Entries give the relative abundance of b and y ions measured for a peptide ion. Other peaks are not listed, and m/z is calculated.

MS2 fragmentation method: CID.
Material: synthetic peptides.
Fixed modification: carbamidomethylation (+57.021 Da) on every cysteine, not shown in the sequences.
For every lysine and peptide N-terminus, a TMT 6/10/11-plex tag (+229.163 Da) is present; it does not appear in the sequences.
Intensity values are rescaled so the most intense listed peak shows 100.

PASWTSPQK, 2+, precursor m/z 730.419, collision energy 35
327.2230, 1.0 "b1"
376.2757, 33.0 "y1"
398.2601, 28.0 "b2"
485.2921, 37.0 "b3"
488.2767, 1.0 "y6++"
504.3343, 7.0 "y2"
531.7927, 1.0 "y7++"
567.3113, 2.0 "y8++"
601.3871, 100.0 "y3"
671.3714, 34.0 "b4"
688.4191, 58.0 "y4"
772.4191, 40.0 "b5"
789.4668, 54.0 "y5"
859.4511, 51.0 "b6"
956.5039, 1.0 "b7"
975.5461, 37.0 "y6"
1062.5781, 39.0 "y7"
1084.5625, 15.0 "b8"
1133.6152, 9.0 "y8"

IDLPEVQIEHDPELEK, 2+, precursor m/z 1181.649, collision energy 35
343.2543, 1.0 "b1"
376.2757, 5.0 "y1"
458.2812, 25.0 "b2"
505.3183, 4.0 "y2"
571.3653, 13.0 "b3"
618.4024, 9.0 "y3"
668.4180, 1.0 "b4"
747.4450, 1.0 "y4"
759.9037, 2.0 "b11++"
783.4222, 2.0 "y11++"
797.4606, 11.0 "b5"
808.4301, 1.0 "b12++"
844.4977, 100.0 "y5"
896.5291, 16.0 "b6"
953.0120, 11.0 "y14++"
959.5247, 9.0 "y6"
994.0147, 2.0 "b15++"
1010.5255, 4.0 "y15++"
1024.5876, 11.0 "b7"
1096.5836, 13.0 "y7"
1137.6716, 10.0 "b8"
1225.6262, 7.0 "y8"
1266.7142, 10.0 "b9"
1338.7102, 6.0 "y9"
1403.7732, 6.0 "b10"
1466.7688, 3.0 "y10"
1518.8002, 53.0 "b11"
1565.8373, 4.0 "y11"
1694.8799, 1.0 "y12"
1744.8955, 3.0 "b13"
1791.9326, 11.0 "y13"
1905.0167, 7.0 "y14"
1987.0221, 2.0 "b15"

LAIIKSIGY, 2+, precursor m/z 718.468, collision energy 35
343.2543, 23.0 "b1"
414.2914, 31.0 "b2"
499.3623, 55.0 "b5++"
527.3754, 33.0 "b3"
542.8784, 93.0 "b6++"
599.4204, 100.0 "b7++"
627.9311, 63.0 "b8++"
640.4595, 20.0 "b4"
796.4766, 25.0 "y5"
909.5607, 35.0 "y6"
997.7174, 2.0 "b5"
1022.6448, 25.0 "y7"
1093.6819, 41.0 "y8"

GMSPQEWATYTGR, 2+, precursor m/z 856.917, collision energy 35
287.1917, 24.0 "b1"
333.1881, 6.0 "y3"
334.6718, 1.0 "y6++"
418.2321, 47.0 "b2"
492.2327, 1.0 "y8++"
496.2514, 12.0 "y4"
505.2642, 79.0 "b3"
597.2991, 25.0 "y5"
602.3170, 3.0 "b4"
604.7884, 3.0 "y10++"
648.3044, 1.0 "y11++"
668.3362, 30.0 "y6"
713.8246, 1.0 "y12++"
730.3755, 41.0 "b5"
859.4181, 18.0 "b6"
983.4581, 14.0 "y8"
1045.4974, 36.0 "b7"
1111.5167, 6.0 "y9"
1116.5345, 40.0 "b8"
1208.5695, 100.0 "y10"
1217.5823, 22.0 "b9"
1295.6014, 46.0 "y11"
1380.6455, 12.0 "b10"
1426.6420, 13.0 "y12"
1481.6932, 6.0 "b11"
1538.7147, 13.0 "b12"

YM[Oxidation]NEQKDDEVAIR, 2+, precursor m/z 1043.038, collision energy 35
359.2401, 5.0 "y3"
393.2336, 7.0 "b1"
458.3085, 25.0 "y4"
540.2689, 2.0 "b2"
587.3511, 100.0 "y5"
634.8391, 1.0 "b6++"
651.8644, 7.0 "y9++"
654.3119, 3.0 "b3"
692.3526, 2.0 "b7++"
702.3781, 95.0 "y6"
716.3857, 3.0 "y10++"
749.8660, 6.0 "b8++"
773.4072, 5.0 "y11++"
783.3544, 12.0 "b4"
814.3873, 11.0 "b9++"
817.4050, 10.0 "y7"
846.9249, 7.0 "y12++"
863.9216, 4.0 "b10++"
899.4401, 7.0 "b11++"
911.4130, 6.0 "b5"
955.9821, 17.0 "b12++"
1174.6630, 8.0 "y8"
1268.6709, 3.0 "b6"
1302.7214, 18.0 "y9"
1383.6979, 40.0 "b7"
1431.7640, 5.0 "y10"
1498.7249, 44.0 "b8"
1545.8070, 7.0 "y11"
1627.7675, 7.0 "b9"
1692.8424, 3.0 "y12"
1726.8358, 3.0 "b10"
1797.8729, 2.0 "b11"
1910.9570, 9.0 "b12"

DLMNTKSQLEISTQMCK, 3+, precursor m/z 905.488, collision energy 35
345.1971, 28.1 "b1"
376.2757, 34.4 "y1"
448.7302, 3.1 "y5++"
458.2812, 9.4 "b2"
536.3064, 25.0 "y2"
581.3387, 18.8 "b6++"
589.3217, 12.5 "b3"
624.8547, 12.5 "b7++"
667.3469, 34.4 "y3"
669.8516, 6.2 "y9++"
688.8840, 40.6 "b8++"
703.3646, 15.6 "b4"
733.8809, 9.4 "y10++"
745.4261, 46.9 "b9++"
777.3969, 15.6 "y11++"
795.4055, 28.1 "y4"
804.4123, 9.4 "b5"
809.9474, 100.0 "b10++"
866.4894, 65.6 "b11++"
910.0054, 12.5 "b12++"
956.0258, 12.5 "y12++"
960.5292, 15.6 "b13++"
983.4852, 46.9 "y6"
1006.5497, 9.4 "y13++"
1024.5586, 37.5 "b14++"
1063.5712, 21.9 "y14++"
1090.0787, 9.4 "b15++"
1096.5692, 28.1 "y7"
1129.0914, 15.6 "y15++"
1161.6702, 9.4 "b6"
1170.0941, 18.8 "b16++"
1185.6334, 28.1 "y16++"
1225.6118, 34.4 "y8"
1248.7023, 3.1 "b7"
1338.6959, 18.8 "y9"
1376.7609, 3.1 "b8"
1466.7544, 6.2 "y10"
1489.8448, 3.1 "b9"
1553.7865, 6.2 "y11"
1618.8875, 6.2 "b10"

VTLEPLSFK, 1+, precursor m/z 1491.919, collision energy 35
430.2863, 2.0 "b2"
523.3442, 6.0 "y2"
543.3704, 7.0 "b3"
610.3762, 16.0 "y3"
672.4130, 39.0 "b4"
723.4603, 2.0 "y4"
769.4657, 6.0 "b5"
820.5130, 100.0 "y5"
882.5498, 17.0 "b6"
949.5556, 12.0 "y6"
969.5818, 13.0 "b7"
1062.6396, 10.0 "y7"
1116.6503, 10.0 "b8"
1163.6874, 37.0 "y8"